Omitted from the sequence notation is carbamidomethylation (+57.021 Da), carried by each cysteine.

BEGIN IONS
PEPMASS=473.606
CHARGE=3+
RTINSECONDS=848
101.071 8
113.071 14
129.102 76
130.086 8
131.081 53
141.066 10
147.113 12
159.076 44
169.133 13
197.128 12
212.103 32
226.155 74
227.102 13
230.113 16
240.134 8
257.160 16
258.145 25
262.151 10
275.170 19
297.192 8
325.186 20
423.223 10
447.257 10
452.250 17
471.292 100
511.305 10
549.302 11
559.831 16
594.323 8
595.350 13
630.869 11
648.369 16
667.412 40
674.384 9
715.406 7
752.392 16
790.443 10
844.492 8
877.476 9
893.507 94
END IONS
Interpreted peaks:
  471.292 y4
  893.507 y8
  129.102 y1-H2O
  226.155 PK internal
  131.081 a2
  159.076 b2
  667.412 y6
  212.103 b3-H2O
  258.145 y2-NH3
  325.186 PVQ internal
  275.170 y2
  452.250 PKPE internal
  230.113 b3
  257.160 y2-H2O
  559.831 y10++
  648.369 PKPEPV internal
  752.392 b8
  227.102 PE internal
  169.133 PV-CO internal
  595.350 y11++
  147.113 y1
  197.128 PV internal
  630.869 y12++
  549.302 PKPEP internal
  423.223 PEPV internal
  511.305 y9++
  141.066 b2-H2O
  447.257 y8++
  674.384 y13++
  240.134 AAP internal
  101.071 Q immonium
  297.192 APK internal
  130.086 y1-NH3
Peptide: ASAAPKPEPVPVQK
Conf.: secure, 99%
Other possibilities: none in contention
Modifications: none
Molecular formula: C64H107N17O19
Theoretical neutral mass: 1417.7929 Da
Matched intensity: 93%
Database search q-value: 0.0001
Protein: PDZ and LIM domain protein 5 (PDLIM5, Q96HC4)
Observed mass: 1417.796 Da
Order not shown by the fragments: P7-E8, P9-V10, P11-V12

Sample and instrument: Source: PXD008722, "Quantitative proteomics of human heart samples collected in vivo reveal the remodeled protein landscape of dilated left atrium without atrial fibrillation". The sample is from Homo sapiens. The sample: material: right atrium biopsy; clinical group: mitral valve regurgitation; fraction: 8. The proteins had been digested by trypsin. Spectra were recorded on Q Exactive using HCD fragmentation.